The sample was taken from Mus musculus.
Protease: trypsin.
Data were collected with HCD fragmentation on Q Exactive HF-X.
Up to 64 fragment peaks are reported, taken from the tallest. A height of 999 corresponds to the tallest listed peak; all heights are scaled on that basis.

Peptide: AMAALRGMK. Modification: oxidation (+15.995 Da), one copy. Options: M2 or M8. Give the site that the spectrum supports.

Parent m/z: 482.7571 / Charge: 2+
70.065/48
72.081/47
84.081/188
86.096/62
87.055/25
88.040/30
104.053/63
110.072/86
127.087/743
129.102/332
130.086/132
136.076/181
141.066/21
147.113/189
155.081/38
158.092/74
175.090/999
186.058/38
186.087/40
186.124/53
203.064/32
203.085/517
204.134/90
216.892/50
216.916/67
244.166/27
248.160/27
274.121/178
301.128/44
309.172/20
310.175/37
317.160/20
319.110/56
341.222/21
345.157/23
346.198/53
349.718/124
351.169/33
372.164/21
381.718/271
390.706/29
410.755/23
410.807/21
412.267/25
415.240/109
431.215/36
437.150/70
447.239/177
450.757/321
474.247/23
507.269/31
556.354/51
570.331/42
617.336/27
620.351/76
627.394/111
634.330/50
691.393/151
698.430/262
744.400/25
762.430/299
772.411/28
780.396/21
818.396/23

The ions b2 at 203.085, y7 2+ at 381.718 and y7 at 762.430 fit M8 and not M2. The modified residue is M8: AMAALRGM(ox)K.

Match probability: 0.98
Interpreted peaks: 84.081 [imm. K-NH3]; 86.096 [imm. L/I]; 104.053 [imm. M]; 129.102 [y1-H2O]; 130.086 [y1-NH3]; 147.113 [y1]; 175.090 [a2]; 203.085 [b2]; 274.121 [b3]; 345.157 [b4]; 346.198 [y6 2+]; 349.718 [y7-CH4SO 2+]; 351.169 [y3]; 381.718 [y7 2+]; 412.267 [internal-AALR]; 415.240 [y8-CH4SO 2+]; 447.239 [y8 2+]; 450.757 [precursor-CH4SO 2+]; 474.247 [precursor-NH3 2+]; 507.269 [y4]; 556.354 [y5-CH4SO]; 620.351 [y5]; 627.394 [y6-CH4SO]; 691.393 [y6]; 698.430 [y7-CH4SO]; 762.430 [y7]; 818.396 [b8]